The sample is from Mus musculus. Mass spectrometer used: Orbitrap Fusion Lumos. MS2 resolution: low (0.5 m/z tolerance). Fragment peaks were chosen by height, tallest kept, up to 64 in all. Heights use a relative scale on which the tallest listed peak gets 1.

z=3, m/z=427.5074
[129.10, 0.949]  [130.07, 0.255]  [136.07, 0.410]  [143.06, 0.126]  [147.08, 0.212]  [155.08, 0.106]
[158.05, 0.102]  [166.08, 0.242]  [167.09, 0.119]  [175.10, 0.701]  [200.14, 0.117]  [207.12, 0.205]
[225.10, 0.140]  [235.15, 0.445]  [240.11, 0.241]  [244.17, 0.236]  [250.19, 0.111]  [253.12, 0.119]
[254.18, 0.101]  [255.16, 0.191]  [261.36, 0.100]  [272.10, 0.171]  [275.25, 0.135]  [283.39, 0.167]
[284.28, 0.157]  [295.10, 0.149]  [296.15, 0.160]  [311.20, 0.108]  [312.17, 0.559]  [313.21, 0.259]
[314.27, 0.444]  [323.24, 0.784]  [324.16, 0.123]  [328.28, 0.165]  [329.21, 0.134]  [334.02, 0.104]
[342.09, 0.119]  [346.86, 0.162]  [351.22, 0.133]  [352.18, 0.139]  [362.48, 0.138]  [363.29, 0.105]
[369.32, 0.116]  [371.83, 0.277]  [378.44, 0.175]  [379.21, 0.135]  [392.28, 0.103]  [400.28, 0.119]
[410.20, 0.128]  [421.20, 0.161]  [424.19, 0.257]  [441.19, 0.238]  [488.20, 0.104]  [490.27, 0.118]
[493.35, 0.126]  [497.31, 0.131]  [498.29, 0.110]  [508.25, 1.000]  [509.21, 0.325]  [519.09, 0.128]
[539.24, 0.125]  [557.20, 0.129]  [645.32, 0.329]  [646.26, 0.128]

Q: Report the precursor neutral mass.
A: 1279.500 Da, obtained as 3 × (m/z − 1.00728).

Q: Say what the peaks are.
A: 175.10 -> y1+ +R, 421.20 -> y3+ +MD, 508.25 -> y4+ +S, 645.32 -> y5+ +H, 323.24 -> y5++, 371.83 -> y6++ +P, 129.10 -> b2++ +KQ, 424.19 -> b3+ +S[+79.9663], 539.24 -> b4+ +D, 441.19 -> b4-H3PO4+, 509.21 -> y4+ isotope, 646.26 -> y5+ isotope

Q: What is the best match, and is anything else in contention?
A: KQS[+79.9663]DPHSMDR
Confidence: near certain
Alternative assignments: n/a

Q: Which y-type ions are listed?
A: y1, y3, y4, y5 and y6.

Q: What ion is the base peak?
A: The peak at m/z 508.25 is y4+: the last 4 residues (SMDR), charge 1+.

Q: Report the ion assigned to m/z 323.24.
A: m/z 323.24 corresponds to y5++, i.e. the last 5 residues (HSMDR), charge 2+.

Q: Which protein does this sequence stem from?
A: Electroneutral sodium bicarbonate exchanger 1 (Slc4a8, Q8JZR6), residues 244 to 253.